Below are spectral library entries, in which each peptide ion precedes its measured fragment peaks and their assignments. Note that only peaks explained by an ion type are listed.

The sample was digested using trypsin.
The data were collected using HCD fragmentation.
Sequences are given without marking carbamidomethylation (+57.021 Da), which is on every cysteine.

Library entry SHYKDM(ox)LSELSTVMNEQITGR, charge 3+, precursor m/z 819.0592
136.076   10 [Y immonium]
173.129   7 [internal LS-CO]
175.119   9 [y1]
183.113   7 [internal LS-H2O]
201.124   8 [internal LS]
215.139   8 [internal IT]
225.098   39 [b2]
232.141   11 [y2]
333.188   11 [y3]
388.162   7 [b3]
446.271   9 [y4]
554.242   11 [b9++]
574.331   8 [y5]
610.787   11 [b10++]
703.374   21 [y6]
800.385   11 [y7-NH3]
817.417   51 [y7]
948.457   100 [y8]
1047.522   37 [y9]
1107.473   11 [b9]
1148.576   14 [y10]
1235.609   35 [y11]
Assignment confidence: 0.99

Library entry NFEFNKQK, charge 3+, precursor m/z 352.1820
120.081   100 [F immonium]
129.103   32 [y1-H2O]
130.087   13 [y1-NH3]
147.113   12 [y1]
234.124   7 [a2]
245.092   7 [b2-NH3]
258.145   15 [y2-NH3]
332.692   18 [y5++]
388.209   20 [y6-H2O++]
403.267   7 [y3]
517.310   13 [y4]
664.380   6 [y5]
Assignment confidence: 0.99

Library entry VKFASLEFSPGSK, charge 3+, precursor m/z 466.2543
102.055   13 [E immonium]
120.081   52 [F immonium]
129.102   48 [y1-H2O]
130.086   9 [y1-NH3]
131.082   14 [internal AS-CO]
147.113   14 [y1]
155.082   5 [internal PG]
159.076   10 [internal AS]
173.128   10 [internal SL-CO]
191.118   4 [internal FA-CO]
194.613   9 [y4++]
201.123   7 [internal SL]
207.113   7 [internal FS-CO]
215.139   6 [internal LE-CO]
216.134   7 [y2-H2O]
219.113   5 [internal FA]
224.103   5 [internal SPG-H2O]
228.171   7 [b2]
234.145   14 [y2]
235.108   6 [internal FS]
242.114   12 [internal SPG]
243.134   5 [internal LE]
288.134   6 [internal FAS-H2O]
291.166   16 [y3]
306.145   5 [internal FAS]
370.209   12 [y4-H2O]
388.219   100 [y4]
434.240   4 [internal KFAS]
457.241   6 [y5-H2O]
475.251   28 [y5]
515.297   4 [b5-H2O]
533.306   7 [b5]
604.308   6 [y6-H2O]
622.319   31 [y6]
646.393   6 [b6]
733.352   8 [y7-H2O]
751.362   17 [y7]
775.438   6 [b7]
Assignment confidence: 0.99

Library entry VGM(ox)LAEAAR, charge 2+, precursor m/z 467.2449
129.103   18 [a2]
157.098   14 [b2]
158.093   4 [y1-NH3]
175.120   26 [y1]
205.065   17 [internal GM(ox)]
233.132   14 [internal M(ox)L-CO]
240.135   9 [b3-CH4SO]
246.157   6 [y2]
261.127   5 [internal M(ox)L]
300.168   2 [y3-NH3]
304.133   25 [b3]
317.194   27 [y3]
318.148   6 [internal GM(ox)L]
332.165   2 [internal M(ox)LA]
428.223   3 [y4-H2O]
435.245   16 [precursor-CH4SO++]
446.236   42 [y4]
517.273   100 [y5]
630.358   87 [y6]
713.393   14 [y7-CH4SO]
770.415   51 [y8-CH4SO]
777.392   7 [y7]
834.415   25 [y8]
Assignment confidence: 0.99